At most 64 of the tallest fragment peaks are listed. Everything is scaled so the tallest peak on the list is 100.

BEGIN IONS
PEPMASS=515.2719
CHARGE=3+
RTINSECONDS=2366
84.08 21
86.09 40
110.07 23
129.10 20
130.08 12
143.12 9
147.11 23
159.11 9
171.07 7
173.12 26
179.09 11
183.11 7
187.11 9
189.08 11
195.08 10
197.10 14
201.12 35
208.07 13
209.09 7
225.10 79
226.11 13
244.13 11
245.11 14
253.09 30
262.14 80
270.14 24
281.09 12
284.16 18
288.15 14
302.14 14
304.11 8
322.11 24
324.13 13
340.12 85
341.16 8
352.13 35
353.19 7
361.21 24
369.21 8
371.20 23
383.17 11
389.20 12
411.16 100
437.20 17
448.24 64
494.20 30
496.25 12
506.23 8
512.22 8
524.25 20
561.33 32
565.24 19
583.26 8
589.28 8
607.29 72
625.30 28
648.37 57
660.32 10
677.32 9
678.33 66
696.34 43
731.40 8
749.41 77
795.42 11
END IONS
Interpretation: SHDALTAVTSLSVDK
ID confidence: confident
Theoretical neutral mass: 1542.7890 Da
Precursor mass error: +3.2 ppm
Share of listed intensity explained: 78%
Bond coverage: 13 of 14
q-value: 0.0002
Stretches of unproven order: S1-H2
Fragment assignments: Imm-K-NH3 at 84.08, Imm-L/I at 86.09, Imm-H at 110.07, y1-H2O at 129.10, y1-NH3 at 130.08, y1 at 147.11, internal-SV at 187.11, a2 at 197.10, internal-VT at 201.12, b2 at 225.10, y2-H2O at 244.13, y2-NH3 at 245.11, internal-HD at 253.09, y2 at 262.14, internal-VTS-H2O at 270.14, internal-VTS at 288.15, internal-SVD at 302.14, b3-H2O at 322.11, internal-HDA at 324.13, b3 at 340.12, y3 at 361.21, a4 at 383.17, b8-H2O 2+ at 389.20, b4 at 411.16, y4 at 448.24, a5 at 496.25, b5-H2O at 506.23, b5 at 524.25, y5 at 561.33, b6-H2O at 607.29, b6 at 625.30, y6 at 648.37, b7-H2O at 678.33, b7 at 696.34, y7-H2O at 731.40, y7 at 749.41, b8 at 795.42

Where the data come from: Enzyme: trypsin.